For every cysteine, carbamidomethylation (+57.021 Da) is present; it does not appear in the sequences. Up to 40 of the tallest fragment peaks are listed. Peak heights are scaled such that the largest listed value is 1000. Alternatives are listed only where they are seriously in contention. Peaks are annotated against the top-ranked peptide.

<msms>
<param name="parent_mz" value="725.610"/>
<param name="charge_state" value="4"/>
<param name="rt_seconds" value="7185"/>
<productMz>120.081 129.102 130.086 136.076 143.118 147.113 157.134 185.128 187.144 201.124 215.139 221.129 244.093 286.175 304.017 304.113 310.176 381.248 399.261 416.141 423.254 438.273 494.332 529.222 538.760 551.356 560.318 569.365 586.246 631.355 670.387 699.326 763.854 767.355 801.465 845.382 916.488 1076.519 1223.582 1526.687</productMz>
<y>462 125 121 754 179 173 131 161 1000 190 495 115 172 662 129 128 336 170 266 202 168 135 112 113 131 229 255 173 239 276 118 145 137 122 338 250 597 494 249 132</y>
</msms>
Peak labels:
- y1, 147.113
- y2, 310.176
- y4, 560.318
- y5, 631.355
- y7, 801.465
- y8, 916.488
- y9, 1076.519
- y9++, 538.760
- y10, 1223.582
- y13, 1526.687
- y13++, 763.854
- y14++, 845.382
- b2, 215.139
- b3, 286.175
- b4, 399.261
- b6, 569.365
- y1-H2O, 129.102
- y1-NH3, 130.086
- b4-H2O, 381.248
- b5-H2O, 494.332
- b6-H2O, 551.356
- a2, 187.144
- int(IA-CO), 157.134
- int(IA), 185.128
- int(DQ), 244.093
- int(SDT), 304.113
- int(GDQD), 416.141
- immonium F, 120.081
- immonium Y, 136.076
Putative peptide: TIALLGLGDQDIYSDTFCN(+0.98)GIAHIYK (secure)
PTMs: deamidation on N19
Elemental formula: C130H199N31O42S
Intensity explained: 84%
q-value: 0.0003
Source protein: Flavodoxin (fldA, A0AAI8MQU1)
Residues: 80-105
Protein's organism: Helicobacter cinaedi
Order taken from the database: T1-I2, L5-G6, L7-I12, S14-T16, G20-I21, H23-I24

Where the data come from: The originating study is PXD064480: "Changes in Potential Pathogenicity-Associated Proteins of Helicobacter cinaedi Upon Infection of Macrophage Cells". Sample origin: Helicobacter cinaedi CCUG 18818 = ATCC BAA-847. Experimental condition: strain: ATCC BAA-847. For digestion, trypsin was used. Instrument = Q Exactive HF.